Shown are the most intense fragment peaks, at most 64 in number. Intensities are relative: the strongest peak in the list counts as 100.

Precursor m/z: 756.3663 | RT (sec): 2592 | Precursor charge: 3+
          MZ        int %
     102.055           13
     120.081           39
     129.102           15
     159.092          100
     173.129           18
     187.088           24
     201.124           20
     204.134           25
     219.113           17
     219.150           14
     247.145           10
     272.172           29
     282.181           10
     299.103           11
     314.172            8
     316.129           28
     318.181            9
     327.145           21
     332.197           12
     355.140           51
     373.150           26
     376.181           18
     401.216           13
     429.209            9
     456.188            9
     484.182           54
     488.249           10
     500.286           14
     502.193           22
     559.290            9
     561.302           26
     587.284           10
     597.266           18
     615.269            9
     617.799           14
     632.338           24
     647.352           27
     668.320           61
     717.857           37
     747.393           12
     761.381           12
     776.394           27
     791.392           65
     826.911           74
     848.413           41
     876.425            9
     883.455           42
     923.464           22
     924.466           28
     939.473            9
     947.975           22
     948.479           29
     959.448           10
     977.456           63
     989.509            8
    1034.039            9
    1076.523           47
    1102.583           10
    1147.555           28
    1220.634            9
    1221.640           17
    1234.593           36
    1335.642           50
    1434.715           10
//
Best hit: EGWELAFVTSAVESEAGKGDGK [99%]
Modifications: none
Molecular formula: C99H151N25O36
Bonds covered: 16 of 21
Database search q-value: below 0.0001
From protein: DUF4177 domain-containing protein (Celly_1987, F0RDP8)
Protein's organism: Cellulophaga lytica
Observed mass: 2266.077 Da
Annotated peaks: {"a1": 102.055, "imm(F)": 120.081, "y1-H2O": 129.102, "imm(W)": 159.092, "y2": 204.134, "int(AF)": 219.113, "int(FV-CO)": 219.150, "int(FV)": 247.145, "int(ELA)": 314.172, "int(WE)": 316.129, "int(AFV)": 318.181, "int(LAF)": 332.197, "b3-H2O": 355.140, "b3": 373.150, "y4": 376.181, "b4-H2O": 484.182, "b4": 502.193, "y6": 561.302, "b5-H2O": 597.266, "y13 2+": 617.799, "y7": 632.338, "y14 2+": 668.320, "y15 2+": 717.857, "y8": 761.381, "y16 2+": 791.392, "y17 2+": 826.911, "y9": 848.413, "y18 2+": 883.455, "y19 2+": 947.975, "y19 2+ isotope": 948.479, "y10-H2O": 959.448, "y10": 977.456, "y11": 1076.523, "y12": 1147.555, "y13": 1234.593, "y14": 1335.642, "y15": 1434.715}
Another precursor seems to contribute: VTVNFIKNEPSLFEFVEPR/3 at m/z 755.74, with b2 201.124, y2 272.172, y3 401.216, y4 500.286, y5 647.352, y6 776.394, y7 923.464, y10 1220.634

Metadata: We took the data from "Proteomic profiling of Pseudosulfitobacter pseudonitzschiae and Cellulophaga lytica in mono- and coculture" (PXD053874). Species in the dataset: Cellulophaga lytica and Pseudosulfitobacter pseudonitzschiae. Sample conditions: material: cells from agar colonies; medium: RMAR agar (1.2% agar). Protease: trypsin. Acquisition details: instrument Orbitrap Exploris 480, fragmentation HCD.